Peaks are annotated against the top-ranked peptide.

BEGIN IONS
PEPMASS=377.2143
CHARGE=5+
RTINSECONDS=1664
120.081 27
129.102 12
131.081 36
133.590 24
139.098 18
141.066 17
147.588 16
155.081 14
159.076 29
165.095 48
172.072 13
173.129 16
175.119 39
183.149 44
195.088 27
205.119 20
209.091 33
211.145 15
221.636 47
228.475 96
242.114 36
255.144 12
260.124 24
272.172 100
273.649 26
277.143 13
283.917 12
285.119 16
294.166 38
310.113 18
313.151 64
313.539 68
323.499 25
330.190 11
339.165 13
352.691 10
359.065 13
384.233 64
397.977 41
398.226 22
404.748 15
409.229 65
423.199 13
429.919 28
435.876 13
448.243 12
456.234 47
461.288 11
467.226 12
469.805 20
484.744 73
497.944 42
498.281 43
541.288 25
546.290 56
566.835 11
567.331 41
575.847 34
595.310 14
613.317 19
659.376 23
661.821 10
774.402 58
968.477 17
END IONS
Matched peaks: {"120.081": "F immonium", "147.588": "b2++", "175.119": "y1", "277.143": "b7+++", "294.166": "b2", "313.539": "y8+++", "384.233": "y10+++", "404.748": "y7-NH3++", "429.919": "y11+++", "448.243": "b4", "461.288": "y8-NH3++", "469.805": "y8++", "497.944": "y13+++", "498.281": "y13+++ iso1", "566.835": "y10-H2O++", "567.331": "y10-NH3++", "575.847": "y10++", "595.310": "b5"}
Rank 1: RHPGFHPDLLRRPGAR (0.99)
Mods: none
Chemical formula: C83H132N32O19
Theoretical neutral mass: 1881.0347 Da
Intensity explained: 28%
Cleavages seen: 8 of 15
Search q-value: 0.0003
Source protein: Krueppel-like factor 16 (KLF16, Q9BXK1)

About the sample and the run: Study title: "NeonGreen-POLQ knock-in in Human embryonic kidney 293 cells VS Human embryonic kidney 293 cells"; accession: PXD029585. Taxon: Homo sapiens. Sample details: strain: HEK-293T; material: nuclear extract; extract: mNeonGreen-Trap immunoprecipitation. Proteolysis: trypsin. Instrument: Orbitrap Exploris 480, HCD.